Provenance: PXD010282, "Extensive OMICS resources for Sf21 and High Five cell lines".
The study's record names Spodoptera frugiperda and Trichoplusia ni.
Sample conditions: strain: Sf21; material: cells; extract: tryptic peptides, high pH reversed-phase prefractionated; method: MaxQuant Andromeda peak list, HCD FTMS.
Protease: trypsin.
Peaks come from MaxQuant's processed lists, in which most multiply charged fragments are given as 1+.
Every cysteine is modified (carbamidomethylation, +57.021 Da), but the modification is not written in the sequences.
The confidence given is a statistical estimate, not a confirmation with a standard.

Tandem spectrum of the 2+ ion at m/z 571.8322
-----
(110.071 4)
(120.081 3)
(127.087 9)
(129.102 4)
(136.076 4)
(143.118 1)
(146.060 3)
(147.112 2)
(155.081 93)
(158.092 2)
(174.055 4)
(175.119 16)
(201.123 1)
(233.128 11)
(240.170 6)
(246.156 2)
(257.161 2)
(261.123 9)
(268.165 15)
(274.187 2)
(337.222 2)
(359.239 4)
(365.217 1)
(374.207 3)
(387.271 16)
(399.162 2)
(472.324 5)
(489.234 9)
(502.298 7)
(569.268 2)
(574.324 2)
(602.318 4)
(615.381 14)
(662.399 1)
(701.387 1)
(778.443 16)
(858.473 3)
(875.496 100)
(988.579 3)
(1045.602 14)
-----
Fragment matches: 127.087 [a2] | 136.076 [Imm-Y] | 155.081 [b2] | 158.092 [y1-NH3] | 175.119 [y1] | 233.128 [internal PY-CO] | 240.170 [a3] | 257.161 [y2-NH3] | 261.123 [internal PY] | 268.165 [b3] | 274.187 [y2] | 337.222 [a4] | 365.217 [b4] | 374.207 [internal LPY] | 387.271 [y3] | 489.234 [internal PYLD] | 502.298 [y4] | 602.318 [internal PYLDI] | 615.381 [y5] | 701.387 [internal PYLDIV] | 778.443 [y6] | 858.473 [y7-NH3] | 875.496 [y7] | 988.579 [y8] | 1045.602 [y9]
Hits:
* PGLPYLDIVR 0.99
Molecular formula: C54H87N13O14; Cleavages seen: 9 of 9; Measured neutral mass: 1141.650 Da; Stretches of unproven order: none